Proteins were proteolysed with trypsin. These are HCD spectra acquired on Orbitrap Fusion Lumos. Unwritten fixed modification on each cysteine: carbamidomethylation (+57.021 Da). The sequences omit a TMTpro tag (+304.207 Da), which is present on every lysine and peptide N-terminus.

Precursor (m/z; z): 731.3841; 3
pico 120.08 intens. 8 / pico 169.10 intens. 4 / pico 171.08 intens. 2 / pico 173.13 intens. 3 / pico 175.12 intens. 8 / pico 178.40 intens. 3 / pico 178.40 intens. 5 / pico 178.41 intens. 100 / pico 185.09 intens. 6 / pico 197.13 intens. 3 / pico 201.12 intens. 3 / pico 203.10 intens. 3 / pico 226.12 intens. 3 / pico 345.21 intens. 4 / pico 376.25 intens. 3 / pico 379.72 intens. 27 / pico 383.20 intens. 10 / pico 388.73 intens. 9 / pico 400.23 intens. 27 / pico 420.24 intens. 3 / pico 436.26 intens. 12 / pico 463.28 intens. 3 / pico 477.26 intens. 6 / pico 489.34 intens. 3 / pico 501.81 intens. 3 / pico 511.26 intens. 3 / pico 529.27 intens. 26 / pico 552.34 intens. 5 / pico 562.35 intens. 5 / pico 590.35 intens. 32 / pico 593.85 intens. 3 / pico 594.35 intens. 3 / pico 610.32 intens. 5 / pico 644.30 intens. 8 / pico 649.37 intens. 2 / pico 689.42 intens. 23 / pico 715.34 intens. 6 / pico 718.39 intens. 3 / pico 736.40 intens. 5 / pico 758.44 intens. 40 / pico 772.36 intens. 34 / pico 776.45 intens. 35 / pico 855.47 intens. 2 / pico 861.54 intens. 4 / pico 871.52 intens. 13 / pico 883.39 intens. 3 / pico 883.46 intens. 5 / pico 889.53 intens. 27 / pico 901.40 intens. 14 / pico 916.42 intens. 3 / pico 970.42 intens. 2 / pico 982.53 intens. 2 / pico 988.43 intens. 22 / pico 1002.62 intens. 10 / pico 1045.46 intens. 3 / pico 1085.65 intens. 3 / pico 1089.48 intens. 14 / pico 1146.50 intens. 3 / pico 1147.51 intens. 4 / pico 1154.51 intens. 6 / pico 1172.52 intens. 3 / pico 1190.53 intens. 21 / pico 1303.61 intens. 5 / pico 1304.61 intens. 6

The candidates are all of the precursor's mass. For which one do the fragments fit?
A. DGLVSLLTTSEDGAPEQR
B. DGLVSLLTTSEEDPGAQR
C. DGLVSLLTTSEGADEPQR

C (DGLVSLLTTSEGADEPQR). Totals of matched b and y ions: 15 for A, 14 for B and 18 for C.

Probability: 99%
Fragment annotation: 173.13: SL-CO internal; 175.12: y1+; 185.09: TT-H2O internal; 201.12: SL internal; 203.10: TT internal; 226.12: PQ internal; 383.20: y3-NH3+; 400.23: y3+; 420.24: b1+; 477.26: b2+; 511.26: y4-H2O+; 529.27: y4+; 562.35: a3+; 590.35: b3+; 644.30: y5+; 689.42: b4+; 715.34: y6+; 758.44: b5-H2O+; 772.36: y7+; 776.45: b5+; 861.54: a6+; 871.52: b6-H2O+; 883.39: y8-H2O+; 889.53: b6+; 901.40: y8+; 970.42: y9-H2O+; 988.43: y9+; 1002.62: b7+; 1085.65: b8-H2O+; 1089.48: y10+; 1172.52: y11-H2O+; 1190.53: y11+; 1303.61: y12+; 1304.61: y12+ 13C